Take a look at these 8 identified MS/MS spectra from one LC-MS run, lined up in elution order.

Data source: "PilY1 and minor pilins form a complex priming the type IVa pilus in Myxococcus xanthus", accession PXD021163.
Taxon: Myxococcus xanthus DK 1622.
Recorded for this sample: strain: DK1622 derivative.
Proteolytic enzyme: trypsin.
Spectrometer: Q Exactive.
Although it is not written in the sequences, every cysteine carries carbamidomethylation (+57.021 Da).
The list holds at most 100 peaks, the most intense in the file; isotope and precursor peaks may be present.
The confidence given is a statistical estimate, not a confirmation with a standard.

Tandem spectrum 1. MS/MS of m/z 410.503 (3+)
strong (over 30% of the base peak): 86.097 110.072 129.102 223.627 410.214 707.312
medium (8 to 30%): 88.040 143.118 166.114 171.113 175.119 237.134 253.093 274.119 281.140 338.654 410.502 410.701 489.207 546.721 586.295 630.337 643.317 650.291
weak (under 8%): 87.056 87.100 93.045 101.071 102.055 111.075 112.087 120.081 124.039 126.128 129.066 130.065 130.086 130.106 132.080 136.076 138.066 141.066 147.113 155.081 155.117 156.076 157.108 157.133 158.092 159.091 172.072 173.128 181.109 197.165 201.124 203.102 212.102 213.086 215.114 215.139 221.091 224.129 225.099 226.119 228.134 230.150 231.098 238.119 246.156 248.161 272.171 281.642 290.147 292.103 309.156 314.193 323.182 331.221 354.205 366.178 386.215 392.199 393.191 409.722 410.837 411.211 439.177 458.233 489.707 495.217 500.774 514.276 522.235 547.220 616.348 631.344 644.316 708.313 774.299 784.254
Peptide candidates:
- HDWDDDDRR	0.99
PTMs: none
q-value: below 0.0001
Protein: Lipoprotein (MXAN_6421, Q1CYH8)
Assignments:
mz,ion
175.119,y1 +R
331.221,y2 +R
166.114,y2(2+)
223.627,y3(2+) +D
281.140,y4(2+) +D
338.654,y5(2+) +D
489.207,y7(2+) +WD
546.721,y8(2+) +D
253.093,b2 +HD
439.177,b3 +W
784.254,b6 +DDD
157.108,y1-H2O
158.092,y1-NH3
314.193,y2-NH3
215.114,y3-NH3(2+)
774.299,y6-NH3
225.099,a2
410.502,prec(3+)
88.040,D immonium
110.072,H immonium
112.087,R-NH3 immonium
159.091,W immonium
111.075,H immonium M+1
224.129,y3(2+) M+1
281.642,y4(2+) M+1
410.837,prec(3+) M+1
489.707,y7(2+) M+1
547.220,y8(2+) M+1
Probably mixed in: LGGAEM(ox)AR (2+, m/z 410.70): b2 171.113, b3 228.134, y2 246.156, y3 393.191, y4 522.235, y6 650.291, y7 707.312

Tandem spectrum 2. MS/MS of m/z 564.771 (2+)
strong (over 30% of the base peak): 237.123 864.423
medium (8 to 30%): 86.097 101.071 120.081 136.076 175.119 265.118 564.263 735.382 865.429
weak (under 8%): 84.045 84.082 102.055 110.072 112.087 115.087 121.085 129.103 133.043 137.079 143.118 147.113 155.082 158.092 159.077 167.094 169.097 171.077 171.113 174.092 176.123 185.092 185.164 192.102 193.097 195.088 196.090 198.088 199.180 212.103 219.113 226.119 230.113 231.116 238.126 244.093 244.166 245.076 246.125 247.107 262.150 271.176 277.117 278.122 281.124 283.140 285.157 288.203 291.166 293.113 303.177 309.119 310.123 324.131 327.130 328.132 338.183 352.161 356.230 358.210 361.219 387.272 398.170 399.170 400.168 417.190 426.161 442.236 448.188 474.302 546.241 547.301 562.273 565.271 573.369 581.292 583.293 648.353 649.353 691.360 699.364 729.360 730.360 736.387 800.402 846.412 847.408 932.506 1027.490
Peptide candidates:
- TYESTCVLR	0.99
PTMs: only the fixed ones
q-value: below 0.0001
Protein: GMP synthase [glutamine-hydrolyzing] (guaA, Q1D5W6)
Assignments:
mz,ion
175.119,y1 +R
288.203,y2 +L
387.272,y3 +V
547.301,y4 +C
648.353,y5 +T
735.382,y6 +S
864.423,y7 +E
1027.490,y8 +Y
265.118,b2 +TY
158.092,y1-NH3
271.176,y2-NH3
846.412,y7-H2O
247.107,b2-H2O
237.123,a2
293.113,internal-YE
448.188,internal-STCV
84.045,E-H2O immonium
86.097,L/I immonium
102.055,E immonium
112.087,R-NH3 immonium
133.043,C(cam) immonium
136.076,Y immonium
137.079,Y immonium M+1
176.123,y1 M+1
238.126,a2 M+1
649.353,y5 M+1
736.387,y6 M+1
847.408,y7-H2O M+1
865.429,y7 M+1

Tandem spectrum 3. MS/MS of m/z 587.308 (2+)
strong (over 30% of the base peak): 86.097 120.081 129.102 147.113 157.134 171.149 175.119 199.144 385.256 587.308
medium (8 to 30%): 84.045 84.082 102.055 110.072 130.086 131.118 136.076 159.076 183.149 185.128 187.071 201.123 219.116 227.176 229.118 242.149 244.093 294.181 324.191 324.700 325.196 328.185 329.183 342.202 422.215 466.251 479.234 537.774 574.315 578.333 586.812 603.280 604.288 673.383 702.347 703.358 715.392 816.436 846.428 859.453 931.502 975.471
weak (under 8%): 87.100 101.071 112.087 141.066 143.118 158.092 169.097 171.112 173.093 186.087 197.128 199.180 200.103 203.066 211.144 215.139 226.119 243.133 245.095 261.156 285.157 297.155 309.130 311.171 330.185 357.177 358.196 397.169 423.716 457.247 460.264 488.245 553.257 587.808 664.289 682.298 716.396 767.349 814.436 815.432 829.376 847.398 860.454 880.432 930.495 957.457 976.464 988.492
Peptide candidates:
- VVEMHGNLFK	0.99
PTMs: none
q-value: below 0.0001
Protein: NAD-dependent protein deacylase (cobB, Q1D737)
Assignments:
mz,ion
147.113,y1 +K
294.181,y2 +F
578.333,y5 +GNL
715.392,y6 +H
358.196,y6(2+)
846.428,y7 +M
423.716,y7(2+)
975.471,y8 +E
488.245,y8(2+)
537.774,y9(2+) +V
199.144,b2 +VV
328.185,b3 +E
767.349,b7
880.432,b8 +L
129.102,y1-H2O
130.086,y1-NH3
957.457,y8-H2O
479.234,y8-H2O(2+)
171.149,a2
587.308,prec(2+)
285.157,internal-GNL
309.130,internal-HGN
422.215,internal-HGNL
84.045,E-H2O immonium
84.082,K-NH3 immonium
86.097,L/I immonium
102.055,E immonium
110.072,H immonium
120.081,F immonium
87.100,L/I immonium M+1
587.808,prec(2+) M+1
716.396,y6 M+1

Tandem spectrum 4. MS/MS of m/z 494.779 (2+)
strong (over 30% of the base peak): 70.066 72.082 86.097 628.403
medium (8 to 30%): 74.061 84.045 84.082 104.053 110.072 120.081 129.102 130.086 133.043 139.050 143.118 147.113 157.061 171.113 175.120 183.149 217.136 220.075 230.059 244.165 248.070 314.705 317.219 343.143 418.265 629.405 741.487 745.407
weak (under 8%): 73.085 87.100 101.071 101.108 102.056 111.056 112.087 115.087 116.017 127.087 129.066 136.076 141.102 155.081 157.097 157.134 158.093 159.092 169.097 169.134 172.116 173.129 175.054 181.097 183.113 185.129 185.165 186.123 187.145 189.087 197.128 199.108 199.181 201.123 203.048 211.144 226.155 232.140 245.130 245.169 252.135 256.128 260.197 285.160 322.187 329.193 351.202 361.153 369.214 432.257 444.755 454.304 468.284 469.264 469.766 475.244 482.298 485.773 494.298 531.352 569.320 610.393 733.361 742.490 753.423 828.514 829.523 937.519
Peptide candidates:
- CSLPLTGLK	0.99
PTMs: only the fixed ones
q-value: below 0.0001
Protein: 3-oxoacid CoA-transferase family, subunit B (MXAN_3789, Q1D5V2)
Assignments:
mz,ion
147.113,y1 +K
260.197,y2 +L
317.219,y3 +G
418.265,y4 +T
531.352,y5 +L
628.403,y6 +P
314.705,y6(2+)
741.487,y7 +L
828.514,y8 +S
248.070,b2 +CS
361.153,b3 +L
129.102,y1-H2O
130.086,y1-NH3
201.123,y4-NH3(2+)
610.393,y6-H2O
230.059,b2-H2O
343.143,b3-H2O
133.043,a1
220.075,a2
485.773,prec-H2O(2+)
143.118,internal-GL-CO
171.113,internal-GL
183.149,internal-LP-CO
211.144,internal-LP
369.214,internal-PLTG
482.298,internal-PLTGL
70.066,P immonium
74.061,T immonium
84.082,K-NH3 immonium
86.097,L/I immonium
101.108,K immonium
87.100,L/I immonium M+1
629.405,y6 M+1
742.490,y7 M+1
829.523,y8 M+1

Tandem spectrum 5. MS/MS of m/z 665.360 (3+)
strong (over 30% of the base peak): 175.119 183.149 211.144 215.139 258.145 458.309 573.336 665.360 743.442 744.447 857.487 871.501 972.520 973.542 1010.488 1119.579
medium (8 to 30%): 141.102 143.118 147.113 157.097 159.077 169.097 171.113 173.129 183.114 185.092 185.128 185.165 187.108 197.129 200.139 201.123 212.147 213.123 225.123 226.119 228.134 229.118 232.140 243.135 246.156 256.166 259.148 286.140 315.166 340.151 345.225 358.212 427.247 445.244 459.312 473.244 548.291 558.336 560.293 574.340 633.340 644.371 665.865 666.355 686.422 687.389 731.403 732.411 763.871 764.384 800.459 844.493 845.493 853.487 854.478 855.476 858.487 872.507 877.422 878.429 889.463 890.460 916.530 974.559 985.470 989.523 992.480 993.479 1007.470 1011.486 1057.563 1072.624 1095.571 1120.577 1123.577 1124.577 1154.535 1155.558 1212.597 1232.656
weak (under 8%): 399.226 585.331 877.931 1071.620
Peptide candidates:
- LNSIHEGTTGIQGLDLLGR	0.99
PTMs: none
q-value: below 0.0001
Protein: Acyl-CoA dehydrogenase family protein (MXAN_0797, Q1DE63)
Assignments:
mz,ion
175.119,y1 +R
232.140,y2 +G
345.225,y3 +L
458.309,y4 +L
573.336,y5 +D
686.422,y6 +L
743.442,y7 +G
871.501,y8 +Q
228.134,b2 +LN
315.166,b3 +S
1010.488,b10
1123.577,b11 +I
853.487,y8-H2O
854.478,y8-NH3
427.247,y8-H2O(2+)
992.480,b10-H2O
200.139,a2
665.360,prec(3+)
286.140,internal-GLD
399.226,internal-GLDL
459.312,y4 M+1
574.340,y5 M+1
744.447,y7 M+1
855.476,y8-NH3 M+1
872.507,y8 M+1
993.479,b10-H2O M+1
1011.486,b10 M+1
1124.577,b11 M+1
Probably mixed in: EIDLENKFENMGAQMVK (3+, m/z 665.99): y1 147.113, b2 243.135, y6 633.340, y7 764.384, y8 878.429, y9 1007.470, y10 1154.535

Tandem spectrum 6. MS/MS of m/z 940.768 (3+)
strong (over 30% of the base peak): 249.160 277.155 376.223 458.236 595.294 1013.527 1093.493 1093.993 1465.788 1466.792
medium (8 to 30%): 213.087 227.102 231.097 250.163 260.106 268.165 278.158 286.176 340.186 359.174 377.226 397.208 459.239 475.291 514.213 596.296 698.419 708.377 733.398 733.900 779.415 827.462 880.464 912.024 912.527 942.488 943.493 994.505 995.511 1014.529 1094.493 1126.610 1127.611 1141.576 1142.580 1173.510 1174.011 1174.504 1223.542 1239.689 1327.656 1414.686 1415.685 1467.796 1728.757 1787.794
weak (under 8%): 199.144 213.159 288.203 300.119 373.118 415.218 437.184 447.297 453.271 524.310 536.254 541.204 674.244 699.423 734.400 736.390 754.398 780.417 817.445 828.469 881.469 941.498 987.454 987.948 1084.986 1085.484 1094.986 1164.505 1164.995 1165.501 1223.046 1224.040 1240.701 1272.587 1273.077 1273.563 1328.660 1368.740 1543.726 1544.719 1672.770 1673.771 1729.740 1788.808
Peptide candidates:
- YIVVCPDSVDEESWFNTAIHPADR	0.99
PTMs: only the fixed ones
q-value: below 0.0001
Protein: Esterase (MXAN_7021, Q1CWT9)
Assignments:
mz,ion
458.236,y4
595.294,y5 +H
708.377,y6 +I
779.415,y7 +A
880.464,y8 +T
994.505,y9 +N
1141.576,y10 +F
1327.656,y11 +W
1414.686,y12 +S
1543.726,y13 +E
1672.770,y14 +E
1787.794,y15 +D
987.454,y17(2+) +SV
1093.493,y19(2+) +PD
1173.510,y20(2+) +C
1223.046,y21(2+) +V
1272.587,y22(2+) +V
277.155,b2 +YI
376.223,b3 +V
475.291,b4 +V
1084.986,y19-NH3(2+)
1164.505,y20-H2O(2+)
249.160,a2
447.297,a4
199.144,internal-VV
213.087,internal-PD
213.159,internal-IV
260.106,internal-VC
300.119,internal-PDS
359.174,internal-VVC
373.118,internal-CPD
514.213,internal-PDSVD
250.163,a2 M+1
278.158,b2 M+1
377.226,b3 M+1
459.239,y4 M+1
596.296,y5 M+1
780.417,y7 M+1
881.469,y8 M+1
987.948,y17(2+) M+1
995.511,y9 M+1
1085.484,y19-NH3(2+) M+1
1093.993,y19(2+) M+1
1094.493,y19(2+) M+2
1094.986,y19(2+) M+3
1142.580,y10 M+1
1174.011,y20(2+) M+1
1174.504,y20(2+) M+2
1223.542,y21(2+) M+1
1224.040,y21(2+) M+2
1273.077,y22(2+) M+1
1328.660,y11 M+1
1415.685,y12 M+1
1544.719,y13 M+1
1673.771,y14 M+1
1788.808,y15 M+1
Probably mixed in: AITEPELLADEPALELR (2+, m/z 940.50): b3 286.176, y2 288.203, b4 415.218, y6 698.419, b7 754.398, y7 827.462, y8 942.488, y9 1013.527, y10 1126.610, y11 1239.689, y12 1368.740, y13 1465.788

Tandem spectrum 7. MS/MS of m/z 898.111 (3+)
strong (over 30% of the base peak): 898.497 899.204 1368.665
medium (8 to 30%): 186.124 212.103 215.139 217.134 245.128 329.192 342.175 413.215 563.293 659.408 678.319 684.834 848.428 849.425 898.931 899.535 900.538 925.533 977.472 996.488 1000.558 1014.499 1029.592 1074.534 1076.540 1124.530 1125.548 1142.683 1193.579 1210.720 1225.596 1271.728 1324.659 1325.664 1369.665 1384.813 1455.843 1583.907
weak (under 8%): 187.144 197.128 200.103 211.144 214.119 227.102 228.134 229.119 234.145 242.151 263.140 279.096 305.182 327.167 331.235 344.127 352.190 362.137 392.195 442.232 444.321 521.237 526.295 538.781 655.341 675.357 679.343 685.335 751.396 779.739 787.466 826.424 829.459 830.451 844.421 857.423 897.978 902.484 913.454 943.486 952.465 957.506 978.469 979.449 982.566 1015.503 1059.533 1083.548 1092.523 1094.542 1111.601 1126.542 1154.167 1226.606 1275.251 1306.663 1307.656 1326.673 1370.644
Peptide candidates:
- VVNATGHFSTPNVPFFEGIDSFPGR	0.99
PTMs: none
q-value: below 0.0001
Protein: Trimethylamine monooxygenase (MXAN_0506, Q1DEZ8)
Assignments:
mz,ion
329.192,y3 +PGR
563.293,y5 +SF
678.319,y6 +D
848.428,y8 +GI
977.472,y9 +E
1124.530,y10 +F
1368.665,y12 +PF
684.834,y12(2+)
679.343,b7
826.424,b8 +F
913.454,b9 +S
1014.499,b10 +T
1225.596,b12 +PN
1324.659,b13 +V
996.488,b10-H2O
1094.542,b11-NH3
1306.663,b13-H2O
1307.656,b13-NH3
392.195,internal-PFF
521.237,internal-PFFE
685.335,y12(2+) M+1
849.425,y8 M+1
978.469,y9 M+1
1015.503,b10 M+1
1226.606,b12 M+1
1325.664,b13 M+1
1326.673,b13 M+2
1369.665,y12 M+1

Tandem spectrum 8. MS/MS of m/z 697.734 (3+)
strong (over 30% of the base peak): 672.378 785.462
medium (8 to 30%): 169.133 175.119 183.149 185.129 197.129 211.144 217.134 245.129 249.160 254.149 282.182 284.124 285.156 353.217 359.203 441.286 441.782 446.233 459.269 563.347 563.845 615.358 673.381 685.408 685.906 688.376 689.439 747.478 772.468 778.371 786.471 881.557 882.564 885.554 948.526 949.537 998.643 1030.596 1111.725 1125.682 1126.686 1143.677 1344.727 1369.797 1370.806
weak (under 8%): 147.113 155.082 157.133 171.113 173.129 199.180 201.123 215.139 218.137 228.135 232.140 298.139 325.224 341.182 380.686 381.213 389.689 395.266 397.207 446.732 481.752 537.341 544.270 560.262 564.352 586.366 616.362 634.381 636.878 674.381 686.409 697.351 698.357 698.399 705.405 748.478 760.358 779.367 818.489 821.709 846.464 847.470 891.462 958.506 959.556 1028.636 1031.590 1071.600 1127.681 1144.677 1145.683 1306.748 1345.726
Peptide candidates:
- LAPLPVGVPGELYIGGVQVGR	0.99
PTMs: none
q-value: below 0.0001
Protein: Non-ribosomal peptide synthase (MXAN_4414, Q1D438)
Assignments:
mz,ion
175.119,y1 +R
232.140,y2 +G
459.269,y4 +QV
615.358,y6 +GV
672.378,y7 +G
785.462,y8 +I
948.526,y9 +Y
1344.727,y13
185.129,b2 +LA
282.182,b3 +P
395.266,b4 +L
747.478,b8
1030.596,b11 +PGE
1143.677,b12 +L
1306.748,b13 +Y
157.133,a2
228.135,internal-IGG
254.149,internal-PVG
284.124,internal-PGE
285.156,internal-GVQ
353.217,internal-PVGV
397.207,internal-PGEL
616.362,y6 M+1
673.381,y7 M+1
674.381,y7 M+2
748.478,b8 M+1
786.471,y8 M+1
949.537,y9 M+1
1144.677,b12 M+1
1145.683,b12 M+2
1345.726,y13 M+1